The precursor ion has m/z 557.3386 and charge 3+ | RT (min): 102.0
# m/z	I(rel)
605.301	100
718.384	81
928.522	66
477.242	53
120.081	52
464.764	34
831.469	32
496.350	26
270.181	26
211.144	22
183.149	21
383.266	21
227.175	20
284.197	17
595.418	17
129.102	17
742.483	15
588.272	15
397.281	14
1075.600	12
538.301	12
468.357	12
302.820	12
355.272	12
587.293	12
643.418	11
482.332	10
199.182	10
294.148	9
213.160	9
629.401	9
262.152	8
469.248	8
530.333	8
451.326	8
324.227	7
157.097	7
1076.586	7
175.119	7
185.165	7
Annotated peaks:
120.08,F immonium
129.10,a_2
157.10,b_2
175.12,y_1
183.15,internal PL-CO
185.17,internal LV-CO
199.18,internal LL-CO
211.14,internal PL
213.16,internal LV
227.18,internal LL
262.15,y_2
270.18,b_3
284.20,internal GLL
294.15,y_5-H2O^2+
324.23,internal PLI
355.27,a_4
383.27,b_4
397.28,internal GLLL
464.76,y_8^2+
468.36,a_5
477.24,y_4
496.35,b_5
538.30,y_9^2+
587.29,y_5-H2O
588.27,y_5-NH3
595.42,b_6
605.30,y_5
718.38,y_6
742.48,b_7
831.47,y_7
928.52,y_8
1075.60,y_9
Putative IDs: {"VGLLLVFPLIQSQSR": "99%"}
Calculated mass: 1668.9927 Da; Explained intensity: 91%; Cleavages seen: 12 of 14; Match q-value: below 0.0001; Taxon: Mus musculus

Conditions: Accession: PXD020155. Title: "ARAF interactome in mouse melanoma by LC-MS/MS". Sampled organism(s): Mus musculus. Recorded for this sample: strain: NRAS-mutated mouse melanoma cells; material: cultured melanoma cells; medium: HAM F-12 with 10% fetal bovine serum; extract: anti-ARAF immunoprecipitation, on-bead tryptic digest. Digested with trypsin. Instrument and fragmentation method: Q Exactive HF-X, HCD.